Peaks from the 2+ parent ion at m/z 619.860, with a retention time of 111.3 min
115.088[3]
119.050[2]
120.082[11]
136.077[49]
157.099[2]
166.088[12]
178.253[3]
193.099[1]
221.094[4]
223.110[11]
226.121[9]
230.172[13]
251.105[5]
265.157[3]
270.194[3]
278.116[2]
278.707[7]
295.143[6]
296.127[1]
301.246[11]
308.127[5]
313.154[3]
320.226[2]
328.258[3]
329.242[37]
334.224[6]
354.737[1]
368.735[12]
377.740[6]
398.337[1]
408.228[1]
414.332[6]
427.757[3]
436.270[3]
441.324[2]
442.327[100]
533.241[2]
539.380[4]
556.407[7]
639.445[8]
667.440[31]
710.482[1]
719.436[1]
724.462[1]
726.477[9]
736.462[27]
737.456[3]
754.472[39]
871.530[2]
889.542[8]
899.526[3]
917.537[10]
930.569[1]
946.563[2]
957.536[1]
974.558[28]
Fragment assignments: 166.088 [y1], 265.157 [y2], 329.242 [b1], 442.327 [b2], 539.380 [b3], 667.440 [b4], 754.472 [b5], 917.537 [b6], 974.558 [b7], 736.462 [b5-H2O], 899.526 [b6-H2O], 957.536 [b7-NH3], 301.246 [a1], 414.332 [a2], 639.445 [a4], 726.477 [a5], 889.542 [a6], 946.563 [a7], 157.099 [internal GV], 193.099 [internal YG-CO], 221.094 [internal YG], 223.110 [internal SY-CO], 226.121 [internal PQ], 251.105 [internal SY], 295.143 [internal PQS-H2O], 308.127 [internal SYG], 313.154 [internal PQS], 533.241 [internal PQSYG], 120.082 [immonium F], 136.077 [immonium Y], 230.172 [intact tag]
Ranked matches:
- [TMT6plex]-VLPQSYGVF, probability 99%
PTMs: a TMT 6/10/11-plex tag on the N-terminus
Elemental formula: C57[13C]4H92N11[15N]O15
Calculated mass: 1237.6910 Da
Matched intensity: 86%
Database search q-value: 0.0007
Source protein: Uncharacterized protein (Dhaf_3280, B8G2E8)
Protein positions: 173-181
Protein's organism: Desulfitobacterium hafniense

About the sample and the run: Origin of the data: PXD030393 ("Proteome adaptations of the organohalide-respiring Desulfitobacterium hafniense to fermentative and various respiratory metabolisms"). The origin of the sample is Desulfitobacterium hafniense DCB-2. Sample conditions: strain: DCB-2; material: cells; extract: OFF-Gel peptide fraction; fraction: 06. The digestion used trypsin. Spectra were recorded on Orbitrap Fusion Lumos using HCD fragmentation.